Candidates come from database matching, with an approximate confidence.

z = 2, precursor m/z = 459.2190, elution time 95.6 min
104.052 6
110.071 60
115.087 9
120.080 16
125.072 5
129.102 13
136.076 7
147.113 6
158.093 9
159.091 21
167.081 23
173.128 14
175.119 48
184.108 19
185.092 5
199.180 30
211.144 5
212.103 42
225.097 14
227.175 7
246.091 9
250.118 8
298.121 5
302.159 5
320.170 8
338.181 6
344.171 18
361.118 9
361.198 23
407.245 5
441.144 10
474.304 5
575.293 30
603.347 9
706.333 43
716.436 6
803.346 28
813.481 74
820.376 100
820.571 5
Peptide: PNMDVWR, 99%
Elemental formula: C40H60N12O11S; Theoretical neutral mass: 916.4225 Da; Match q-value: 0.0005; Taxon: Cupriavidus metallidurans; Measured neutral mass: 916.423 Da; Termini: one end was not made by the enzyme
Marked peaks: 820.376 -> y6 | 175.119 -> y1 | 706.333 -> y5 | 212.103 -> b2 | 575.293 -> y4 | 803.346 -> y6-17 | 361.198 -> y2 | 159.091 -> immonium W | 184.108 -> a2 | 344.171 -> y2-17 | 441.144 -> b4-17 | 361.118 -> internal NMD | 246.091 -> internal NM | 158.093 -> y1-17 | 104.052 -> immonium M

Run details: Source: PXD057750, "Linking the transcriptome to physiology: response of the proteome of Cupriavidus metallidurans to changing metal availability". Origin (species): Cupriavidus metallidurans CH34. The sample: medium: Tris-buffered mineral salt medium with sodium gluconate. Proteolysis: trypsin. Fragmentation: HCD; instrument: Orbitrap Exploris 480.